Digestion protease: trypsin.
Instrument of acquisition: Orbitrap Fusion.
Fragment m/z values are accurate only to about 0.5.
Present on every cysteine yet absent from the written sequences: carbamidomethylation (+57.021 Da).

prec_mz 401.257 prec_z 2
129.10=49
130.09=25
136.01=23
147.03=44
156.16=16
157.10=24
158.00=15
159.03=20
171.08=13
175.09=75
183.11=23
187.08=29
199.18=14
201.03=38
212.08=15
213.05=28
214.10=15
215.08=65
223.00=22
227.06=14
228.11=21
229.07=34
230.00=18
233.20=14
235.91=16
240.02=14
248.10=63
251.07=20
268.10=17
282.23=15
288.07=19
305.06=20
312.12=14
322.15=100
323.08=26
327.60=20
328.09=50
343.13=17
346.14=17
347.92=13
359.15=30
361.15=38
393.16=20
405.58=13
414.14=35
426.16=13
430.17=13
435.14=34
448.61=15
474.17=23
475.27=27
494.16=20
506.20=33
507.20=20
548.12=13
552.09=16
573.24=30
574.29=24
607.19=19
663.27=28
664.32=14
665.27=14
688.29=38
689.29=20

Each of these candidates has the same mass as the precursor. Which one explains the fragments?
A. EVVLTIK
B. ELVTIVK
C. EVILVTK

A. Counting the matched b and y ions gives 6 for A, 2 for B and 4 for C.

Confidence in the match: 90%
Fragment assignments:
129.10: y1-H2O
147.03: y1
201.03: a2
229.07: b2
328.09: b3
343.13: y3-H2O
361.15: y3
474.17: y4
573.24: y5